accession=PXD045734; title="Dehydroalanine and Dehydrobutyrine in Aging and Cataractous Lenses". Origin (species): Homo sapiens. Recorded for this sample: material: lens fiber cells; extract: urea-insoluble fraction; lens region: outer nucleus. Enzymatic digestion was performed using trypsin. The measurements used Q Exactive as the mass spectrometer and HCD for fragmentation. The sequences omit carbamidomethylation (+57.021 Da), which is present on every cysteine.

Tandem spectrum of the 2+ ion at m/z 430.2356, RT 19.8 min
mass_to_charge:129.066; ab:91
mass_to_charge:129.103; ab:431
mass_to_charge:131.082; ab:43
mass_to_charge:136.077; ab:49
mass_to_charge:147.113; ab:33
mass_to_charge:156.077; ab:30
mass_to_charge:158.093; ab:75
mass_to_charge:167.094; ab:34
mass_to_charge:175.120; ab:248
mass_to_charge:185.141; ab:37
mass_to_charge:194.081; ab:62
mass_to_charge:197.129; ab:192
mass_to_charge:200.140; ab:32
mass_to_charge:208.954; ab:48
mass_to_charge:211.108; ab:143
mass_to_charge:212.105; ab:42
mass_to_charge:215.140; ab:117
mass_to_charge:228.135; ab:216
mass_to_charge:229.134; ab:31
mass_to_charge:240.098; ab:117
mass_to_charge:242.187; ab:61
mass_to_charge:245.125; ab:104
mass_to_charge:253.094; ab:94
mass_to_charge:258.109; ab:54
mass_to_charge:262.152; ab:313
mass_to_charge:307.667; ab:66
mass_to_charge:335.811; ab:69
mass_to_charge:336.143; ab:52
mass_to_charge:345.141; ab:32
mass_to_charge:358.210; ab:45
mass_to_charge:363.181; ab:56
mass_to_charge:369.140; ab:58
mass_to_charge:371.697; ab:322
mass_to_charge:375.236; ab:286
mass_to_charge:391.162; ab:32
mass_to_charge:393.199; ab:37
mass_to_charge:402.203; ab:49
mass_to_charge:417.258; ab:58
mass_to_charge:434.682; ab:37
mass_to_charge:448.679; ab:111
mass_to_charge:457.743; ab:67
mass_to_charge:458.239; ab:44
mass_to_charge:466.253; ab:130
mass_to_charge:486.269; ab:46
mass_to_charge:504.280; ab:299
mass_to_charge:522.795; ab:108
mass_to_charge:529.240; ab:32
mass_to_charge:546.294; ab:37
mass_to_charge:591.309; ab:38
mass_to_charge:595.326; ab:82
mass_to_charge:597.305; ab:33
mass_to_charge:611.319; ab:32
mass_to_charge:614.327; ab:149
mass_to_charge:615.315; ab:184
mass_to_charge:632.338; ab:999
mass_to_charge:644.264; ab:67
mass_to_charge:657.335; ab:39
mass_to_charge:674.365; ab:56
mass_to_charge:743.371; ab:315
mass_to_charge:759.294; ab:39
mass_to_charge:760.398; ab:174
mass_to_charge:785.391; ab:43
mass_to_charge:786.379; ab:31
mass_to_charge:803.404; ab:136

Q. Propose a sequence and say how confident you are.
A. VQQELSR (confidence 0.99)

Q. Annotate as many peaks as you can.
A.
158.093  y1-NH3
175.120  y1
200.140  a2
211.108  b2-NH3
228.135  b2
240.098  internal-QE-H2O
245.125  y2-NH3
258.109  internal-QE
262.152  y2
307.667  y5-H2O 2+
358.210  y3-NH3
371.697  y6-H2O 2+
375.236  y3
486.269  y4-H2O
504.280  y4
614.327  y5-H2O
615.315  y5-NH3
632.338  y5
743.371  y6-NH3
760.398  y6